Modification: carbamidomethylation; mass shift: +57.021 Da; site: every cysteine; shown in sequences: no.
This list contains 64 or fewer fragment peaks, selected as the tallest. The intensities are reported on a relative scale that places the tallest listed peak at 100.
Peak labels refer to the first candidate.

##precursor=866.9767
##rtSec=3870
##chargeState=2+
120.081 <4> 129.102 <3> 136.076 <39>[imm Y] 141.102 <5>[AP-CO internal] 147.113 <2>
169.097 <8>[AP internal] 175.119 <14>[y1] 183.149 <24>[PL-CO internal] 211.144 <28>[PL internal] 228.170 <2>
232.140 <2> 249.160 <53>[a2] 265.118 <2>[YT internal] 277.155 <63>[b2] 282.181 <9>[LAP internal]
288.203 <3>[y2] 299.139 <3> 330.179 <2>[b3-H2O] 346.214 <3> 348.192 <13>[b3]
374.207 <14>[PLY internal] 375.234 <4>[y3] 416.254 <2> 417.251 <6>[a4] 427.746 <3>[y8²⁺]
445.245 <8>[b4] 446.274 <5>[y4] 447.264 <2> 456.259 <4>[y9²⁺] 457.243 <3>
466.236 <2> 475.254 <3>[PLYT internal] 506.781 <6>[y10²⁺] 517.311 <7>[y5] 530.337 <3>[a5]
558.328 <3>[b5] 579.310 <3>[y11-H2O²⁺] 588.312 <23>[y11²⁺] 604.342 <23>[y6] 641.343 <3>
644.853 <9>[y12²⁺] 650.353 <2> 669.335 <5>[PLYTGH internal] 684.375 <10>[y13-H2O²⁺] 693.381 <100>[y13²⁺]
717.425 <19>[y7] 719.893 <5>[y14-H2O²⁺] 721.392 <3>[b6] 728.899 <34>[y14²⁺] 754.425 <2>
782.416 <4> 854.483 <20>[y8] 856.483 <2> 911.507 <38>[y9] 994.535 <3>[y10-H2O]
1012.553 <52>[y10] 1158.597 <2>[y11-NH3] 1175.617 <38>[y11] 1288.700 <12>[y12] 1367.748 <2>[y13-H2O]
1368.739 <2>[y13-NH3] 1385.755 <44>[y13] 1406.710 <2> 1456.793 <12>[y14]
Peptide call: YLAPLYTGHLSAASLR (confident)
Calculated mass: 1731.9308 Da; Mass error: +4.6 ppm; Intensity explained: 95%; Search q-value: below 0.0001; Protein match: Acetyltransferase, GNAT family (MXAN_5851, Q1D035); Taxon: Myxococcus xanthus; Observed mass: 1731.939 Da; Order not shown by the fragments: Y1-L2

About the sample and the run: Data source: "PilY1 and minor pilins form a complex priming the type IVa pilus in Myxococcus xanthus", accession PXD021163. The sample comes from Myxococcus xanthus DK 1622. Conditions of this sample: strain: DK1622 derivative. Enzyme: trypsin. What were the spectra measured on? Q Exactive.